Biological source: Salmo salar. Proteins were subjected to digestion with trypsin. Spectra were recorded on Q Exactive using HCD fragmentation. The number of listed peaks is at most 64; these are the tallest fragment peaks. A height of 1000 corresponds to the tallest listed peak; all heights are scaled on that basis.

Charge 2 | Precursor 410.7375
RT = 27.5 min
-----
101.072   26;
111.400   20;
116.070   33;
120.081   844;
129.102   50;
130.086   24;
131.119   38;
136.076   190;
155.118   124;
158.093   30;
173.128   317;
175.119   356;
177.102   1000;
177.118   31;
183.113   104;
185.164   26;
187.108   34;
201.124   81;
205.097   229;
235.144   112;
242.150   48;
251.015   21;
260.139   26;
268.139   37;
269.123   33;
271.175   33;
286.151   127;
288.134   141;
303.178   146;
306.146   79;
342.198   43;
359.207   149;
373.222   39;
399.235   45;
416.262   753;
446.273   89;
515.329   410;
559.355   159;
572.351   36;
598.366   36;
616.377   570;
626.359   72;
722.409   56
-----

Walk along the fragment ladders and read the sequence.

The precursor appears at m/z 410.7375 with charge 2+; its neutral mass is 819.460 Da.

Start at 19.018 (water plus a proton) and follow the y series from the C-terminus:
y1 175.119: +156.101 = R
y2 303.178: +128.059 = Q
y3 416.262: +113.084 = L/I
y4 515.329: +99.067 = V
y5 616.377: +101.048 = T
Delta (MH+ - last y): 204.09 = a gap that could be F + G

b series, read from the N-terminus, starting from a proton (1.007):
b2 205.097: +204.090 = a gap that could be F + G
b3 306.146: +101.049 = T

Reading, N- to C-terminus: [204.090]TVLQR (unresolved stretches are given as masses). Leu and Ile weigh the same, so both are written L.

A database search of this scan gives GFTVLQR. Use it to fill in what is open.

204.090 = GF (calculated 204.090)
Calculated mass 819.460 Da; observed 819.460 Da.

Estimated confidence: 99%
Peak annotations: imm. Q = 101.072, imm. F = 120.081, y1-NH3+ = 158.093, TV-CO internal = 173.128, y1+ = 175.119, a2+ = 177.102, TV-H2O internal = 183.113, TV internal = 201.124, b2+ = 205.097, LQ internal = 242.150, y2-NH3+ = 286.151, b3-H2O+ = 288.134, y2+ = 303.178, b3+ = 306.146, y6-H2O++ = 373.222, y3-NH3+ = 399.235, y3+ = 416.262, y4+ = 515.329, y5-H2O+ = 598.366, y5+ = 616.377